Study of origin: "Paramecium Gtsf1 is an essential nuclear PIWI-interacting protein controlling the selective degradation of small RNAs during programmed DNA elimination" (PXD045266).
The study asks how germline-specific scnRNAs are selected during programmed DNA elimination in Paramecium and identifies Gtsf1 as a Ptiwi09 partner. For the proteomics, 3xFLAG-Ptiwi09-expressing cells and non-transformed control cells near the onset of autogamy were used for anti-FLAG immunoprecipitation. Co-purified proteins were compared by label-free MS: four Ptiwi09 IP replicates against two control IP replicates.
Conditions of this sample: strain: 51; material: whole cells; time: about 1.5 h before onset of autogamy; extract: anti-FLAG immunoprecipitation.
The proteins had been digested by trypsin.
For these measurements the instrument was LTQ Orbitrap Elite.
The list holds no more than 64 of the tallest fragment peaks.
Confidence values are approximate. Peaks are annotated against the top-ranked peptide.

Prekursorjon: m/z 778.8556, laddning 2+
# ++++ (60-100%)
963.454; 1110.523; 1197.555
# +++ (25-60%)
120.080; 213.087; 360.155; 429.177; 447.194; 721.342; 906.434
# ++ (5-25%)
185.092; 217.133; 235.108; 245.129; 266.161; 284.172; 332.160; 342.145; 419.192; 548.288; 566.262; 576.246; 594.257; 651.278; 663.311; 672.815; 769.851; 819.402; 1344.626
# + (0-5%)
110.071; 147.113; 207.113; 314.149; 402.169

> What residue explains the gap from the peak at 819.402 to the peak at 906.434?
The gap amounts to 87.032; the matching residue is serine (S) at residue mass 87.032.

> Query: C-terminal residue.
That is lysine (K).

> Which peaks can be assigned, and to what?
963.454 is y9, 1197.555 is y11, 1110.523 is y10, 120.080 is Imm-F, 721.342 is y13²⁺, 213.087 is b2, 360.155 is b3, 429.177 is b4-H2O, 906.434 is y8, 185.092 is a2, 1344.626 is y12, 819.402 is y7, 284.172 is y2, 576.246 is b5-H2O, 663.311 is y5, 769.851 is parent-H2O²⁺, 548.288 is y4, 342.145 is b3-H2O, 672.815 is y12²⁺, 217.133 is int PF-CO, 332.160 is a3, 245.129 is int PF, 651.278 is b6, 594.257 is b5, 235.108 is int FS, 566.262 is a5, 266.161 is y2-H2O, 207.113 is int FS-CO, 110.071 is Imm-H, 147.113 is y1

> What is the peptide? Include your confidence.
DPFSFGSGVDTYHK
Conf.: confident, 99%
Lower-ranked matches: -

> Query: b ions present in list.
b2, b3, b5 and b6.